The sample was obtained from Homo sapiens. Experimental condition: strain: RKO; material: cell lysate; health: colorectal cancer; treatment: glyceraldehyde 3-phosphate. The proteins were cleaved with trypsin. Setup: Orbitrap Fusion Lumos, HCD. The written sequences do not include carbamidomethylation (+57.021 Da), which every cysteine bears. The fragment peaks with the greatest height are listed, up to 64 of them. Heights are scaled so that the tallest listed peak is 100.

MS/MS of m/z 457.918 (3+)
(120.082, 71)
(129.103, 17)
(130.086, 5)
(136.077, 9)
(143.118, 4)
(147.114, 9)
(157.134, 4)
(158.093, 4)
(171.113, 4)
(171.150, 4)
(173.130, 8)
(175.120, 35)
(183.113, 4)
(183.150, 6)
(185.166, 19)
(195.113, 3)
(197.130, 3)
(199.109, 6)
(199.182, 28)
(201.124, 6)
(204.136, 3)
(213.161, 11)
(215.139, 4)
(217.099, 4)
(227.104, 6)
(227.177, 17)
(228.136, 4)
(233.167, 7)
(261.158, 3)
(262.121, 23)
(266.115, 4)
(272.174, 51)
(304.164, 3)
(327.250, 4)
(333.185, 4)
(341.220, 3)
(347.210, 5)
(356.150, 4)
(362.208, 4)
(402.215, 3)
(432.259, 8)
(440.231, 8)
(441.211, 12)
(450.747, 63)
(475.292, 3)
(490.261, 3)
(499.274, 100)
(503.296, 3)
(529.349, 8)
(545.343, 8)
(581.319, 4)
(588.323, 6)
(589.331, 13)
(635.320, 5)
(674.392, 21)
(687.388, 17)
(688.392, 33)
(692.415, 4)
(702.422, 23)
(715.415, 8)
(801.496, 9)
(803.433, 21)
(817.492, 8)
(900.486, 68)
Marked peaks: imm. F = 120.082; y1-NH3 = 158.093; y1 = 175.120; PP internal = 195.113; PE-CO internal = 199.109; PE internal = 227.104; b3 = 262.121; y2 = 304.164; PEE internal = 356.150; y6++ = 402.215; y3 = 432.259; y7++ = 450.747; y8++ = 499.274; y4 = 545.343; y5 = 674.392; y6 = 803.433; y7 = 900.486
Ranking:
  GGFLPPEEIKER (confidence 0.99)
Elemental formula: C62H98N16O19 | Monoisotopic mass: 1370.7194 Da | Explained intensity: 51% | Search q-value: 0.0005 | Source protein: 5'-3' exoribonuclease 2 (XRN2, Q9H0D6) | Order taken from the database: G1-F3